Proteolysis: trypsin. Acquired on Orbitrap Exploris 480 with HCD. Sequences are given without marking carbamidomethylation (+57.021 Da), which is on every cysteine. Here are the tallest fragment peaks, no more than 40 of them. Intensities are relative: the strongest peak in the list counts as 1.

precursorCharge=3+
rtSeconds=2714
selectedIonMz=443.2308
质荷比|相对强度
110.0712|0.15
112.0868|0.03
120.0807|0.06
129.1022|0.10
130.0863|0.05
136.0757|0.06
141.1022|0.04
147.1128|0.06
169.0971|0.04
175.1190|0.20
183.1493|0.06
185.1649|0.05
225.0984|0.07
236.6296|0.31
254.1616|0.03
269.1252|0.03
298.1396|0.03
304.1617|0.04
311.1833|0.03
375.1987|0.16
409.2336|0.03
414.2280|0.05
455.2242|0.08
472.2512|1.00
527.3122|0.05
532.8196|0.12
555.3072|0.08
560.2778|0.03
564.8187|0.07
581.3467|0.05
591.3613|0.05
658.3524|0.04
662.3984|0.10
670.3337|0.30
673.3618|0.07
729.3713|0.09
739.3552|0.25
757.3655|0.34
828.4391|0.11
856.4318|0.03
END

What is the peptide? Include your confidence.
1. RPGMIN(deam)SVPAER (prob. 99%)

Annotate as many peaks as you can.
112.0868: R-NH3 immonium, 141.1022: internal PA-CO, 169.0971: internal PA, 175.1190: y1, 236.6296: y4++, 254.1616: b2, 298.1396: internal PAE, 304.1617: y2, 311.1833: b3, 375.1987: y3, 455.2242: y4-NH3, 472.2512: y4, 527.3122: a5, 555.3072: b5, 658.3524: y6, 670.3337: b6, 729.3713: a7, 739.3552: b7-H2O, 757.3655: b7, 828.4391: a8, 856.4318: b8